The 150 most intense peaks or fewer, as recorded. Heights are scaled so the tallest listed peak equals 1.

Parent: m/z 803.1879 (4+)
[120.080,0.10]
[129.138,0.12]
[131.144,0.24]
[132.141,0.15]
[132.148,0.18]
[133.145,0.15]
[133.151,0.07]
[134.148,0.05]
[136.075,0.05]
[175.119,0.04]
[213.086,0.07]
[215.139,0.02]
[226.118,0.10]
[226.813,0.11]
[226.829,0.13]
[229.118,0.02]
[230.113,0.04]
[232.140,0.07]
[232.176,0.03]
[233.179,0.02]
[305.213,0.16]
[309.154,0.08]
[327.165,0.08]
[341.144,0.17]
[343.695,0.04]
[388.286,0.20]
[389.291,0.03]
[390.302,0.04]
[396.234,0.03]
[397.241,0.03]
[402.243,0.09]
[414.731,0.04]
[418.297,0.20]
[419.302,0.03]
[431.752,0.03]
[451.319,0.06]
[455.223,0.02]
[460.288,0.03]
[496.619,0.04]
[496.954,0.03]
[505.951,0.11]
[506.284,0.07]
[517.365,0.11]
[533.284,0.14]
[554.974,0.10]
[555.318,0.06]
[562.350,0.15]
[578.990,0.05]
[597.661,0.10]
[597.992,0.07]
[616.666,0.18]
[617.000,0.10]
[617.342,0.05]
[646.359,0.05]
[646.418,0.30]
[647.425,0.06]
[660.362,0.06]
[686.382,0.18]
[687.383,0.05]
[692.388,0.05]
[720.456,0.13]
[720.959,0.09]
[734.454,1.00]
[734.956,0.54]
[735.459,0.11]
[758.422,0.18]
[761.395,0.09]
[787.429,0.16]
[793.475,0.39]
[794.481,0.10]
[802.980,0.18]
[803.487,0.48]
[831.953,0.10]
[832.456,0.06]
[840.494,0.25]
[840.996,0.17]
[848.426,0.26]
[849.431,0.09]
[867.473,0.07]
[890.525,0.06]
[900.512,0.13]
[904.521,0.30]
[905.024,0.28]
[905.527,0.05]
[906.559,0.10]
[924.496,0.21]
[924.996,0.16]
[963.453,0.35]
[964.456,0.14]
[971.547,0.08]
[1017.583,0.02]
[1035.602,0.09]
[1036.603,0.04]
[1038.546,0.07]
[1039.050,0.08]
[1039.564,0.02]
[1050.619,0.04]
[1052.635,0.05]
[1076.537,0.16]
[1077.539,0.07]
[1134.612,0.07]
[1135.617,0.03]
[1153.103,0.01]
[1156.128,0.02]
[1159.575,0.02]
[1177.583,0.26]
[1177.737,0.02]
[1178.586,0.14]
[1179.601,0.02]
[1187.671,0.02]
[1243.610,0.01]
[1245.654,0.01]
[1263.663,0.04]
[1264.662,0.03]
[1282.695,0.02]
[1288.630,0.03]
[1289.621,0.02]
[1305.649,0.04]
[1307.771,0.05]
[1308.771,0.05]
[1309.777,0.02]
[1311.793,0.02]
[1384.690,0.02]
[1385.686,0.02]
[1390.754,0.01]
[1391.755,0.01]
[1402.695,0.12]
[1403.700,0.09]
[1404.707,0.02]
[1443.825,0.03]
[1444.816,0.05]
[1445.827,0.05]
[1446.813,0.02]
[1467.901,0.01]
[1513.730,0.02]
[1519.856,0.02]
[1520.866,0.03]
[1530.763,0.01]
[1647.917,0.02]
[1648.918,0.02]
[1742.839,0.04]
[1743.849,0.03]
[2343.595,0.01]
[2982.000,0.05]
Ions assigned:
y1 +R: 175.119
y2 +G: 232.140
y4 +AV: 402.243
y5 +M: 533.284
y7 +DI: 761.395
y8 +S: 848.426
y9 +D: 963.453
y10 +L: 1076.537
y11 +T: 1177.583
y12 +Q: 1305.649
y13 +P: 1402.695
y14 +Q: 1530.763
y16 +PD: 1742.839
b1 +(+304.21)-I: 418.297
b2 +V: 517.365
b4 +EF: 793.475
b5 +I: 906.559
b6 +E: 1035.602
b7 +K(+304.21): 1467.901
b7²⁺: 734.454
b9²⁺ +PD: 840.494
b10²⁺ +Q: 904.521
b17²⁺: 1282.695
y11-H2O: 1159.575
y13-H2O: 1384.690
y14-NH3: 1513.730
b6-H2O: 1017.583
a1: 390.302
internal PD: 213.086
internal TL: 215.139
internal QP: 226.118
internal VE: 229.118
internal QT: 230.113
internal PQT-H2O: 309.154
internal PQT: 327.165
internal PDQ: 341.144
internal QPQT: 455.223
internal EK(+304.21): 562.350
Imm-F: 120.080
intact tag: 305.213
reporter: 129.138
reporter: 131.144
reporter: 132.141
reporter: 132.148
reporter: 133.145
reporter: 133.151
reporter: 134.148
b1 isotope: 419.302
b7²⁺ isotope: 734.956
b7²⁺ 2nd isotope: 735.459
b4 isotope: 794.481
b9²⁺ isotope: 840.996
y8 isotope: 849.431
b10²⁺ isotope: 905.024
b10²⁺ 2nd isotope: 905.527
y9 isotope: 964.456
b6 isotope: 1036.603
y10 isotope: 1077.539
y11 isotope: 1178.586
y13-H2O isotope: 1385.686
y13 isotope: 1403.700
y13 2nd isotope: 1404.707
y16 isotope: 1743.849
Candidate: (+304.21)-IVEFIEK(+304.21)PDQPQTLDSDIMAVGR (65%); alternatively (+304.21)-IVEFIEK(+304.21)PDQPQTLDSDLMAVGR (35%)

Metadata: Protease for the digest: trypsin. The instrument was Orbitrap Fusion Lumos.